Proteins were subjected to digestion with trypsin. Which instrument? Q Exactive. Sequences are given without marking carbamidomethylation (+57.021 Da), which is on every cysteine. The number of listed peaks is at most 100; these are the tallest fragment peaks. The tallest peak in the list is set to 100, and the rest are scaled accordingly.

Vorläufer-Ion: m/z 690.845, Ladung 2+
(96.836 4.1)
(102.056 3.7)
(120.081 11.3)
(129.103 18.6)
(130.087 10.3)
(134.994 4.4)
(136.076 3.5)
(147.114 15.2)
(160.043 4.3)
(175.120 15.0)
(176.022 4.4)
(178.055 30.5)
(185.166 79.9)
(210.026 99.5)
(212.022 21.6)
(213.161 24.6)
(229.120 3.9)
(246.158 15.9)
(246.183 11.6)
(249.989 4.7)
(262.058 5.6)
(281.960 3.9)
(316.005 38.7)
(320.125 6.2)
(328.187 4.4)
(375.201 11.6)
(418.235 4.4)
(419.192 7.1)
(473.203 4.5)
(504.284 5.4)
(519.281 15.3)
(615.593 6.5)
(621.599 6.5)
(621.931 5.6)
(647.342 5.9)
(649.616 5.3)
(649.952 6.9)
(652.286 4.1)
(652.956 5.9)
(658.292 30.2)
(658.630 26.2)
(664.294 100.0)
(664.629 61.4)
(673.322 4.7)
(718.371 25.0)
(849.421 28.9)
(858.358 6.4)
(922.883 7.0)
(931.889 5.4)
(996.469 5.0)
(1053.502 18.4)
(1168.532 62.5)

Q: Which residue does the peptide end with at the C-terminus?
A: Lysine (K).

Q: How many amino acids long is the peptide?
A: Its length is 13 residues.

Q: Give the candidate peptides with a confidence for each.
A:
#1 VIDGFMAQTGDVK, confident, 99%

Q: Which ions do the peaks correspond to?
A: y1+ 147.114; y2+ 246.183; y4+ 418.235; y5+ 519.281; y6+ 647.342; y7+ 718.371; y8+ 849.421; y9+ 996.469; y10+ 1053.502; y11+ 1168.532; b2+ 213.161; b3+ 328.187; y1-H2O+ 129.103; y1-NH3+ 130.087; a2+ 185.166; int(DGF) 320.125; immonium F 120.081

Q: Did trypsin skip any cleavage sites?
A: Zero.

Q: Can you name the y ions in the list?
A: y1, y2, y4, y5, y6, y7, y8, y9, y10 and y11.

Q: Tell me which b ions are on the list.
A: b2 and b3.

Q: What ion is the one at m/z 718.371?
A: Identity of m/z 718.371: y7+ - the last 7 residues (AQTGDVK), charge 1+.